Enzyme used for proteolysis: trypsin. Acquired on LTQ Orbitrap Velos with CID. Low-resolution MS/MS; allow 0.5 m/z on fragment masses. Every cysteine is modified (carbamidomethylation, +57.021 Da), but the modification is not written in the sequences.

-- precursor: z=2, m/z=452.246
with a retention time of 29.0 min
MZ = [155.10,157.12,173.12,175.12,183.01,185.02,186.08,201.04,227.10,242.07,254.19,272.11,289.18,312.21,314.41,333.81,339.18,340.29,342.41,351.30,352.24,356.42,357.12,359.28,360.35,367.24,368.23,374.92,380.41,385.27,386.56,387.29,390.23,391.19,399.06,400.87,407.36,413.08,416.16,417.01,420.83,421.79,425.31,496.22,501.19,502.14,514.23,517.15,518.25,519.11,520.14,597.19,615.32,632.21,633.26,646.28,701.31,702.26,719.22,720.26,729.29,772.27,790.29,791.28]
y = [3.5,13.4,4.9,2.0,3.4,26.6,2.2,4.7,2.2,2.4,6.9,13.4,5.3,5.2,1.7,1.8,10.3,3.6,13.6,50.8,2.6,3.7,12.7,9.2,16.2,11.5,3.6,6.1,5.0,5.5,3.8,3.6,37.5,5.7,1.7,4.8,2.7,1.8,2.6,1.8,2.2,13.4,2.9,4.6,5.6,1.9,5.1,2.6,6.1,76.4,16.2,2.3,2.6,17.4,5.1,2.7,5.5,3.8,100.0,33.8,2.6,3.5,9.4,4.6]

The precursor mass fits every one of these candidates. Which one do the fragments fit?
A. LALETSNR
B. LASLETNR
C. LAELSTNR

B
How many b and y ions match? 8 for A, 14 for B and 11 for C.

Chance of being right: 99%
Assignments: y6 (719.22), y4 (519.11), y6-H2O++ (351.30), y3 (390.23), y6 13C (720.26), b2 (185.02), y5 (632.21), y4 13C (520.14), y6++ (360.35), b3 (272.11), a2 (157.12), a4 (357.12), b4-H2O (367.24), y7 (790.29), y3 13C (391.19), y4-H2O (501.19), b4 (385.27), y2 (289.18), b5 (514.23), y5 13C (633.26), b5-H2O (496.22), y7 13C (791.28), b4-H2O 13C (368.23), y7-H2O (772.27), b7 (729.29), b6 (615.32), b6-H2O (597.19)